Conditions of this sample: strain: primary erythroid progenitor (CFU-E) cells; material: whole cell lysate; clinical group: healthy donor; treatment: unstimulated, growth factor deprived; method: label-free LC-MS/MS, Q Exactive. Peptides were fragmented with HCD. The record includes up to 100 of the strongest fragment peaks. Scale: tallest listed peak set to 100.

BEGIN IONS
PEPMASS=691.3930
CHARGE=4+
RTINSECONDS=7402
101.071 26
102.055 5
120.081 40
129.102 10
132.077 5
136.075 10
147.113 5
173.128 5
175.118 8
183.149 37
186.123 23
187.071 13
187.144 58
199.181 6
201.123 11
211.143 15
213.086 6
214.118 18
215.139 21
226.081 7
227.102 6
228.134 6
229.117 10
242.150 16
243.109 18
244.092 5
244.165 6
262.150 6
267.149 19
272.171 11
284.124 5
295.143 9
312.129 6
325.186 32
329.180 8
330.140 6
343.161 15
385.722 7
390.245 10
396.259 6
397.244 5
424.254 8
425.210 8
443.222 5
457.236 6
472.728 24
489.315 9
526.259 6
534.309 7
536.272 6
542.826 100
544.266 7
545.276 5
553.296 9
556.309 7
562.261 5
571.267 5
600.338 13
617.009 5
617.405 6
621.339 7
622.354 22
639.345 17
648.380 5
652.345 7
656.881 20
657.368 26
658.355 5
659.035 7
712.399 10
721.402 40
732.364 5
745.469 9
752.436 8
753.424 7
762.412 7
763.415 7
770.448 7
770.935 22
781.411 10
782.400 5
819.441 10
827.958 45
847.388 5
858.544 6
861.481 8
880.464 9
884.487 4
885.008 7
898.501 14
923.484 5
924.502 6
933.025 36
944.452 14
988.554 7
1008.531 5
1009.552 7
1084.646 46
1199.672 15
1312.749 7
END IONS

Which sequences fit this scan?
TINQSLLQPLNVEIDPEIQKVKSR [99%]

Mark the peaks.
542.826: y9^2+
187.144: a2
1084.646: y9
827.958: y14^2+
721.402: y12^2+
183.149: int PL-CO
933.025: y16^2+
325.186: int PLN
101.071: immonium Q
186.123: int NV-CO
622.354: y16^3+
770.935: y13^2+
215.139: b2
656.881: y11^2+
243.109: int NQ
214.118: int NV
639.345: b6-H2O
242.150: int LQ
343.161: int NVE
1199.672: y10
211.143: int PL
898.501: b8
600.338: y10^2+
201.123: int SL
390.245: y3
819.441: y14-NH3^2+
229.117: int VE
712.399: y12-H2O^2+
553.296: int PLNVE
489.315: y4
745.469: y6
424.254: int PLNV
329.180: b3
175.118: y1
544.266: b5
534.309: y9-NH3^2+
1312.749: y11
262.150: y2
330.140: int NQS
526.259: b5-H2O
617.405: y5
312.129: int NQS-H2O
228.134: int IN
227.102: int PE
457.236: b4
213.086: int DP
858.544: y7
443.222: int INQS
173.128: int SL-CO
102.055: immonium E

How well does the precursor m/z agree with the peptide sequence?
m/z (calc) = 691.3907; error = +3.3 ppm.

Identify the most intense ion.
m/z 542.826 = y9^2+; the last 9 residues (PEIQKVKSR), charge 2+.

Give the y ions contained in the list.
y1, y2, y3, y4, y5, y6, y7, y9, y10, y11, y12, y13, y14 and y16.

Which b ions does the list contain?
b2, b3, b4, b5 and b8.